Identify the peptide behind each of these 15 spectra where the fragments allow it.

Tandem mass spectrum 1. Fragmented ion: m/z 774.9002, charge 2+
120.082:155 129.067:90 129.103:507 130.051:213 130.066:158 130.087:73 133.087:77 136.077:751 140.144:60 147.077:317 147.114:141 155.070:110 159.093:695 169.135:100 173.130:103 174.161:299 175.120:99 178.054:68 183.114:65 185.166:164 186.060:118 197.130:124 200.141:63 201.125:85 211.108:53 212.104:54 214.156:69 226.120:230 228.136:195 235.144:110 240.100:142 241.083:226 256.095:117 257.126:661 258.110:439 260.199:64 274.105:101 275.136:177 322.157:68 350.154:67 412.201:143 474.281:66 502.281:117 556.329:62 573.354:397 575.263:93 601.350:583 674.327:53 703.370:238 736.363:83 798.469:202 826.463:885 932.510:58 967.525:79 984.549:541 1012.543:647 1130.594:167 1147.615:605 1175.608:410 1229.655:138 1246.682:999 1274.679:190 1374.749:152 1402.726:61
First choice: RPTFVPQWYVQQ (prob. 99%)
Explained intensity: 66%
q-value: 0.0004
Protein's organism: Homo sapiens
Assignments: imm(F) 120.082 | y1-H2O 129.067 | y1-NH3 130.051 | imm(Y) 136.077 | y1 147.077 | imm(W) 159.093 | y2-H2O 257.126 | y2-NH3 258.110 | y2 275.136 | int PQW 412.201 | b4 502.281 | a5 573.354 | int PQWY 575.263 | b5 601.350 | a7 798.469 | b7 826.463 | a8 984.549 | b8 1012.543 | a9 1147.615 | b9 1175.608 | a10 1246.682 | b10 1274.679 | a11 1374.749 | b11 1402.726

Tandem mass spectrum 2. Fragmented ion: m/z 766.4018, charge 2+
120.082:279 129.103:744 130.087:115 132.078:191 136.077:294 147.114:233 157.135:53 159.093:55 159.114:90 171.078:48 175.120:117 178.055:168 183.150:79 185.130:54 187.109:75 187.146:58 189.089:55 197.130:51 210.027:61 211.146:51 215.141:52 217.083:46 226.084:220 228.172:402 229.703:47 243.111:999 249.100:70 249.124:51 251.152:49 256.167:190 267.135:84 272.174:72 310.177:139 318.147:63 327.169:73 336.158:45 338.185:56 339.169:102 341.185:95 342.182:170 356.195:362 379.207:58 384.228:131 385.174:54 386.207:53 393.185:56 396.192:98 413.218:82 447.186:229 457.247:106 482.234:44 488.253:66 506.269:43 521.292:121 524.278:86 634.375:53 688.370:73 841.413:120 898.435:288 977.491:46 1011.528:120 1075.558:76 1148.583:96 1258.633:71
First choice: (+57.02)-VVQHLGPATDFYK (prob. 70%)
Assignments: imm(F) 120.082 | a1 129.103 | y1-NH3 130.087 | imm(Y) 136.077 | y1 147.114 | int TD-CO 189.089 | int TD 217.083 | a2 228.172 | int HL 251.152 | b2 256.167 | y2 310.177 | int GPAT 327.169 | b3 384.228 | int PATD 385.174 | b7-NH3²⁺ 386.207 | y3 457.247 | y9²⁺ 506.269 | b4 521.292 | b5 634.375 | y12²⁺ 688.370 | y7 841.413 | y8 898.435 | y9 1011.528 | b10 1075.558 | y10 1148.583 | y11-H2O 1258.633

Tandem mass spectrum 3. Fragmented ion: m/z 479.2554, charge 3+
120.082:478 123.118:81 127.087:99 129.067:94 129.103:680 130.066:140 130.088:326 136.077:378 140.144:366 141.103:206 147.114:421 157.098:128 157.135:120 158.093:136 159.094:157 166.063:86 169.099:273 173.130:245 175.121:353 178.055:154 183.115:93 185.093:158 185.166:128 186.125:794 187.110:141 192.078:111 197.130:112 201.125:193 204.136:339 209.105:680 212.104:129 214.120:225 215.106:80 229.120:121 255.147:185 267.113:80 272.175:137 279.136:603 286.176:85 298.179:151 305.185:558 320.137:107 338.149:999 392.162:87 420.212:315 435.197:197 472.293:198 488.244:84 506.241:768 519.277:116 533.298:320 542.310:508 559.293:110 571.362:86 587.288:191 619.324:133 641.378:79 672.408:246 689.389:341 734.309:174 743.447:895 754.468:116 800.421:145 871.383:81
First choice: AHEPAIQGVLDTGK (prob. 99%)
Explained intensity: 43%
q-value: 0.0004
Protein's organism: Homo sapiens
Assignments: y1-H2O 129.103 | y1-NH3 130.088 | y1 147.114 | y2-H2O 186.125 | y2-NH3 187.110 | y2 204.136 | b2 209.105 | y3 305.185 | b3-H2O 320.137 | b3 338.149 | y4 420.212 | b5 506.241 | y5 533.298 | b6 619.324 | y7 689.389 | y8-NH3 800.421

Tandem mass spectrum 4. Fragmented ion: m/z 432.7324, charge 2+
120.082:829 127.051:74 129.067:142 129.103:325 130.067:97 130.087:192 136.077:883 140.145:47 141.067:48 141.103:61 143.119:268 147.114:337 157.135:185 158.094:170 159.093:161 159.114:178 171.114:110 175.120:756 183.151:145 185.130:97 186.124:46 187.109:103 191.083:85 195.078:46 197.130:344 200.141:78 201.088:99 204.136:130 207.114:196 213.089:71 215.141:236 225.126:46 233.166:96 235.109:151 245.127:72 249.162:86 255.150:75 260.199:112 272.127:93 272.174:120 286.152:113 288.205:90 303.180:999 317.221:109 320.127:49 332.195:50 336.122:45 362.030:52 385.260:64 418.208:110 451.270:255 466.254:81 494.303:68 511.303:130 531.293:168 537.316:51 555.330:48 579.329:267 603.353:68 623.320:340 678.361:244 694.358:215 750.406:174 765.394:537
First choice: VSFIDQR (prob. 75%); alternatively VSFLDQR (prob. 25%)
These differ only by I and L, which have the same mass.
Assignments under the best match: imm(F) 120.082 | y1-NH3 158.094 | a2 159.114 | y1 175.120 | b2 187.109 | y2-NH3 286.152 | y2 303.180 | y3 418.208 | y4 531.293 | y5 678.361 | y6 765.394

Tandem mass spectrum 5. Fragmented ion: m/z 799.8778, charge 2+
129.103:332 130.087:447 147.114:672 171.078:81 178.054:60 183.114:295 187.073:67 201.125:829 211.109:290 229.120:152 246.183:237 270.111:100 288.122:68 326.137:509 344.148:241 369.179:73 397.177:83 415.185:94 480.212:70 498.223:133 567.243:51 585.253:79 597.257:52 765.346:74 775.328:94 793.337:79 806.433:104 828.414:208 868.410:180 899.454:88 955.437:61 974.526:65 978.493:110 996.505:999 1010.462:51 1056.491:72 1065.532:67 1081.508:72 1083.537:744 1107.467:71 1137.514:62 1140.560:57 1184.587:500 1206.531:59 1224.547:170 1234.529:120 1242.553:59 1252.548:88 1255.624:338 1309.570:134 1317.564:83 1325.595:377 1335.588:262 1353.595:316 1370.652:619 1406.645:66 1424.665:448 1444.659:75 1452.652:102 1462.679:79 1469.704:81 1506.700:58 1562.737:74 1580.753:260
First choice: no confident match

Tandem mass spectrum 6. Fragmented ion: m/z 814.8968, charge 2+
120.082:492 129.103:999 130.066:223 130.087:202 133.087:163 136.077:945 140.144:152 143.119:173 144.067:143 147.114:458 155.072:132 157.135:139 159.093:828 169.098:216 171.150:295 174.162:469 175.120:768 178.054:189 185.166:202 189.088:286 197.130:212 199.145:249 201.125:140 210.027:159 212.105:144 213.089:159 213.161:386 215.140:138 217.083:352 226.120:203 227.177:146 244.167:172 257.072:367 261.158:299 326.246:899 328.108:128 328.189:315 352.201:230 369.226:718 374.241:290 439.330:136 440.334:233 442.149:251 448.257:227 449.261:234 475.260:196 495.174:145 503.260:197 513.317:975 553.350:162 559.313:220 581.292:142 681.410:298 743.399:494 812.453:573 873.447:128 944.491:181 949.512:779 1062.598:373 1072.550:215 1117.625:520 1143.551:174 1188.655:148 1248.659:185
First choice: DTYDALHMQALPPR as its M+1 isotope (prob. 99%)
Explained intensity: 30%
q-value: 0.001
Protein's organism: Homo sapiens
Assignments: imm(Y) 136.077 | y1 175.120 | a2 189.088 | b2 217.083 | y3-NH3 352.201 | y3 369.226 | y8²⁺ 475.260 | b4 495.174 | y5 553.350 | y6 681.410 | y7 812.453 | y8 949.512 | y9 1062.598 | y11 1248.659

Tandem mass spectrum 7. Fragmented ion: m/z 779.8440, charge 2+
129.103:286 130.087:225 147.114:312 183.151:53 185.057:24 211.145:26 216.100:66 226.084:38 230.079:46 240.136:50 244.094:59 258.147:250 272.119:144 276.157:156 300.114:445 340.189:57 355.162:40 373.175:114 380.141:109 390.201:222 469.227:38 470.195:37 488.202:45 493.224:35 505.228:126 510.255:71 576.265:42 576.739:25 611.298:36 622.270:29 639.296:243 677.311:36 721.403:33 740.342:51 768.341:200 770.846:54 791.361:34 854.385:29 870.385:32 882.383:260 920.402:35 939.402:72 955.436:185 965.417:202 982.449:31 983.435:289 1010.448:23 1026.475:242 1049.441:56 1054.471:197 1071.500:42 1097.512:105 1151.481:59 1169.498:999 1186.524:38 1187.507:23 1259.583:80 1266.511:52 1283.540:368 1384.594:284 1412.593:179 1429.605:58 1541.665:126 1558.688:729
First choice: C(+39.99)RPLEENTADNEK (prob. 75%)
Assignments: y1-H2O 129.103 | y1-NH3 130.087 | y1 147.114 | int PL-CO 183.151 | int PL 211.145 | int NT 216.100 | int EN-H2O 226.084 | int DN 230.079 | int EN 244.094 | y2-H2O 258.147 | a2 272.119 | y2 276.157 | b2 300.114 | int PLE 340.189 | y3-NH3 373.175 | b3-NH3 380.141 | y3 390.201 | y4-NH3 488.202 | b4-NH3 493.224 | y4 505.228 | b4 510.255 | y5 576.265 | b10-NH3²⁺ 576.739 | a5 611.298 | b5-NH3 622.270 | b5 639.296 | y6 677.311 | a6 740.342 | b6 768.341 | prec-H2O²⁺ 770.846 | y7 791.361 | a7 854.385 | b7 882.383 | y8 920.402 | a8 955.436 | b8-H2O 965.417 | b8 983.435 | a9 1026.475 | y9 1049.441 | b9 1054.471 | b10-H2O 1151.481 | b10 1169.498 | y11 1259.583 | b11-NH3 1266.511 | b11 1283.540 | a12 1384.594 | b12 1412.593 | prec 1558.688

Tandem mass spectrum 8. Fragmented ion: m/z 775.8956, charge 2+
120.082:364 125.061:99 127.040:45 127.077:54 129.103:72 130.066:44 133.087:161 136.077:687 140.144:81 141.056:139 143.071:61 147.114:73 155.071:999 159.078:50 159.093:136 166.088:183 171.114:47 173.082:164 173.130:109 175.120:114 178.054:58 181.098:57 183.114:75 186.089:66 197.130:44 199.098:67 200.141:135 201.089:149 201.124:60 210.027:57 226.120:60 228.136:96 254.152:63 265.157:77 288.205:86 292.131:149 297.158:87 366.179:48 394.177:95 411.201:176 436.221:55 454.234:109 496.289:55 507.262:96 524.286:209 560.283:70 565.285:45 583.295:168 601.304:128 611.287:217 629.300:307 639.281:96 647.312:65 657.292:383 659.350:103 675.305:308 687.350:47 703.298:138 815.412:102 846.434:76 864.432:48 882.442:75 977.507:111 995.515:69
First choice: EALGTPGAANLYQVF (prob. 80%)
Assignments: imm(F) 120.082 | imm(Y) 136.077 | y1 166.088 | b2 201.089 | int PGA 226.120 | y2 265.157 | int PGAA 297.158 | int PGAAN 411.201 | b5-H2O 454.234 | int PGAANL 524.286 | b10-H2O 864.432 | b10 882.442 | b11-H2O 977.507 | b11 995.515

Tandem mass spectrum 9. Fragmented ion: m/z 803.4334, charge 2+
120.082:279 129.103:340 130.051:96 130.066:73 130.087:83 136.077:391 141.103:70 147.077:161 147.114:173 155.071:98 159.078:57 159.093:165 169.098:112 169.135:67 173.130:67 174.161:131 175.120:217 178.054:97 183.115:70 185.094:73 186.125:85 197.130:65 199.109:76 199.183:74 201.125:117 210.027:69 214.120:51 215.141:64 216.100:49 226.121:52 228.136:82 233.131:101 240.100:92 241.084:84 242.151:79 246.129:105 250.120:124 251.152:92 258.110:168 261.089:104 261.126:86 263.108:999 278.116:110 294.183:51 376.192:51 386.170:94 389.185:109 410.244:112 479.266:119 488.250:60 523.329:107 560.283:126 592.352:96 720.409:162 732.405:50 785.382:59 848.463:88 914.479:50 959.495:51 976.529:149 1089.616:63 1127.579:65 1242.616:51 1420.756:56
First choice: HLEVLQQQLLQEQ (prob. 99%)
Explained intensity: 18%
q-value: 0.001
Protein's organism: Homo sapiens
Assignments: y1-NH3 130.051 | y1 147.077 | b2 251.152 | y2-H2O 258.110 | y3-H2O 386.170 | b4 479.266 | b5 592.352 | b6 720.409 | b7 848.463 | b8-NH3 959.495 | b8 976.529 | b9 1089.616

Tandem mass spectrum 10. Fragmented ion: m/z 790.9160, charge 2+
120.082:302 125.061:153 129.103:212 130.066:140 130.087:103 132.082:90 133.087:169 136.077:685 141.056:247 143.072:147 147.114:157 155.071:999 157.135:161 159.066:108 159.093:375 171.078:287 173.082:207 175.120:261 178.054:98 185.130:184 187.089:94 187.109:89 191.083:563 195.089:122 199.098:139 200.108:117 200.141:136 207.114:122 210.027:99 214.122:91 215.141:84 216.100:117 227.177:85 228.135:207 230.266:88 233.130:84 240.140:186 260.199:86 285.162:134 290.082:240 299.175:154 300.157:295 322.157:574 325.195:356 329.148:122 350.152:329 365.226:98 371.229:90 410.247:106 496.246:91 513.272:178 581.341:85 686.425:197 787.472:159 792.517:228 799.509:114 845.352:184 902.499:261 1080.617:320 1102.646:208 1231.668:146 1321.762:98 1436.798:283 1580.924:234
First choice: YWESEDTALLLLK (prob. 70%)
Assignments: y1-H2O 129.103 | y1-NH3 130.087 | imm(Y) 136.077 | y1 147.114 | imm(W) 159.093 | y2 260.199 | a2 322.157 | b2 350.152 | y10 1102.646

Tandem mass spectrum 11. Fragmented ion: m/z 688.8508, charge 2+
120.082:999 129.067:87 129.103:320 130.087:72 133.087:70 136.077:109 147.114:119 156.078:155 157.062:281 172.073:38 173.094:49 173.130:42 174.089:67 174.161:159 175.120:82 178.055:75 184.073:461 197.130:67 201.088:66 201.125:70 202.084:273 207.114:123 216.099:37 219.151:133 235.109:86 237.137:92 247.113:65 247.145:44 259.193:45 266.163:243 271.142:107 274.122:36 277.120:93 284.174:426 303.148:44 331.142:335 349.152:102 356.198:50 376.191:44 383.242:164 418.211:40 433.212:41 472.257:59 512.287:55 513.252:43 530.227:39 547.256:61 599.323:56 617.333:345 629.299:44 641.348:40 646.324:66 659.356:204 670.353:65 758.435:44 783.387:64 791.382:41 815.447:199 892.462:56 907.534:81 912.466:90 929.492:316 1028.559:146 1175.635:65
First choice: (+57.02)-GSFVNGVFEVHK (prob. 70%)
Assignments: imm(F) 120.082 | y1-H2O 129.103 | y1-NH3 130.087 | y1 147.114 | int NG 172.073 | a2 174.089 | b2-H2O 184.073 | b2 202.084 | int SF-CO 207.114 | int FV-CO 219.151 | int SF 235.109 | int VH 237.137 | int FV 247.145 | y2-H2O 266.163 | int VNG 271.142 | int FE 277.120 | y2 284.174 | b3-H2O 331.142 | b3 349.152 | int VFE 376.191 | y3 383.242 | int FVNG 418.211 | int GVFE 433.212 | y4 512.287 | int FEVH 513.252 | y5-H2O 641.348 | y5 659.356 | y7 815.447 | y8-NH3 912.466 | y8 929.492 | y9 1028.559 | y10 1175.635

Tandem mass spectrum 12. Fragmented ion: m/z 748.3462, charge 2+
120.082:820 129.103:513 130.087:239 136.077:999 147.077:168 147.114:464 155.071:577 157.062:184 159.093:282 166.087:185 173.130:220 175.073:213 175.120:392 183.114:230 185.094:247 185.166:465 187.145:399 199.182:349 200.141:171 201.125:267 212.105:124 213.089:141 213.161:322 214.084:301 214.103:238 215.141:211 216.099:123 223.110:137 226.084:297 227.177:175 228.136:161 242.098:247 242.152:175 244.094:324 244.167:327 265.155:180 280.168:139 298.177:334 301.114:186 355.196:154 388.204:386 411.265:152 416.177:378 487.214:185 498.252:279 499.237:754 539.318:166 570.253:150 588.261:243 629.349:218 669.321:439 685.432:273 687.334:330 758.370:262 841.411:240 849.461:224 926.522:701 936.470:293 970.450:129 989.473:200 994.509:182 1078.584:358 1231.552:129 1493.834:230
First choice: MFHATVATENEVF (prob. 99%)
Explained intensity: 20%
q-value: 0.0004
Protein's organism: Homo sapiens
Assignments: imm(F) 120.082 | y1 166.087 | y2 265.155 | b3 416.177 | b4 487.214 | b5-H2O 570.253 | b5 588.261 | b6-H2O 669.321 | b6 687.334 | b7 758.370 | b8-H2O 841.411 | b9-H2O 970.450 | b11 1231.552

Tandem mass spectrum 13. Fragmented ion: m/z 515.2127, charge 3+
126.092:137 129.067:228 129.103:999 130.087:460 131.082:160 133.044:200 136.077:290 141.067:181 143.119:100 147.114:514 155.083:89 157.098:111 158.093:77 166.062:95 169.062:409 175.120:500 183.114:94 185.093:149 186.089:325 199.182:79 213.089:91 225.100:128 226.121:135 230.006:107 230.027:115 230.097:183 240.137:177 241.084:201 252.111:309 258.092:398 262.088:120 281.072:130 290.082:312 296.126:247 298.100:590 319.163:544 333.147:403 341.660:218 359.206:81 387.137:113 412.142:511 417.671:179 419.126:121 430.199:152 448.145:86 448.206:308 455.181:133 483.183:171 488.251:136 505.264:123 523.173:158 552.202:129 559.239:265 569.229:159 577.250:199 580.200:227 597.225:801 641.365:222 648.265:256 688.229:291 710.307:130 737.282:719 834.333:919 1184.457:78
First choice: GQC(+57.02)HNIPC(+57.02)EEGDK (prob. 99%)
Explained intensity: 54%
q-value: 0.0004
Protein's organism: Homo sapiens
Assignments: y1-H2O 129.103 | y1-NH3 130.087 | imm(C(cam)) 133.044 | y1 147.114 | a2 158.093 | b2-NH3 169.062 | b2 186.089 | y3 319.163 | int PC(+57.02)E 387.137 | int C(+57.02)HN 412.142 | y7²⁺ 417.671 | int C(+57.02)EE 419.126 | y4-H2O 430.199 | y4 448.206 | b4 483.183 | y5-H2O 559.239 | a5 569.229 | y5 577.250 | b5-NH3 580.200 | b5 597.225 | int PC(+57.02)EEGD 688.229 | b6 710.307 | y6 737.282 | y7 834.333

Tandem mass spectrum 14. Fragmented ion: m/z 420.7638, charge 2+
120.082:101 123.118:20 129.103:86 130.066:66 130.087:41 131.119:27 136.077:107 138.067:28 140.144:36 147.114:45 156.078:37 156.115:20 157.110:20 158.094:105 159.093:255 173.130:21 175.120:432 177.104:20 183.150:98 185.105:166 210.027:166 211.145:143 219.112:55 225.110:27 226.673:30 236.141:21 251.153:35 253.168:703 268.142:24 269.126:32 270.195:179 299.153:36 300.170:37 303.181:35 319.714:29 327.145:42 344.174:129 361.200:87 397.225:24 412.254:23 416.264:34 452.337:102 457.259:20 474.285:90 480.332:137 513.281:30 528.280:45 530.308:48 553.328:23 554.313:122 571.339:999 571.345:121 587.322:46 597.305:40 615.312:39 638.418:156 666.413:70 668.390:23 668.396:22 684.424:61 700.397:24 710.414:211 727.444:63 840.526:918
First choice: RLPIVDK (prob. 90%)
Explained intensity: 26%
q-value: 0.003
Assignments: y1-H2O 129.103 | y1-NH3 130.087 | y1 147.114 | b2-NH3 253.168 | b2 270.195 | prec-NH3²⁺ 412.254 | a4 452.337 | y4-NH3 457.259 | y4 474.285 | b4 480.332 | y5-H2O 553.328 | y5-NH3 554.313 | y5 571.345 | y6-H2O 666.413 | y6 684.424

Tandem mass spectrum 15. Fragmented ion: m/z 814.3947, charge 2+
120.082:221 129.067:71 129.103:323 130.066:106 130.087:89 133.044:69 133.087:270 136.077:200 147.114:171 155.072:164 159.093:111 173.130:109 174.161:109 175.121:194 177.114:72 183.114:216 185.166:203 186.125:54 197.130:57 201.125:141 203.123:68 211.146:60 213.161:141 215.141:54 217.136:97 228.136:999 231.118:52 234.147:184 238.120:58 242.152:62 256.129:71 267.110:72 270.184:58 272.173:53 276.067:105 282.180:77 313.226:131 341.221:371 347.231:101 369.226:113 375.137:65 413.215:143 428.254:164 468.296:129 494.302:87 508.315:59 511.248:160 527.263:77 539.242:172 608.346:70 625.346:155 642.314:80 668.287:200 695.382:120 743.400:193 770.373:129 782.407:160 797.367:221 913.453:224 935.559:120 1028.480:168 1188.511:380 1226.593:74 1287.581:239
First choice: GAVLVC(+57.02)DMSSNFLSK (prob. 99%)
Explained intensity: 45%
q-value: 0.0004
Protein's organism: Homo sapiens
Assignments: imm(F) 120.082 | b2 129.067 | y1-H2O 129.103 | y1-NH3 130.087 | imm(C(cam)) 133.044 | y1 147.114 | b3 228.136 | y2 234.147 | a4 313.226 | b4 341.221 | y3 347.231 | int VC(+57.02)D 375.137 | y4 494.302 | y5 608.346 | y6 695.382 | y7 782.407 | y8 913.453 | y9 1028.480 | y10 1188.511 | y11 1287.581

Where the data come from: Organism of origin: Homo sapiens. Digest: trypsin. Acquisition was done on Q Exactive. Fragments with a clear isotope pattern were recalculated as singly charged ions.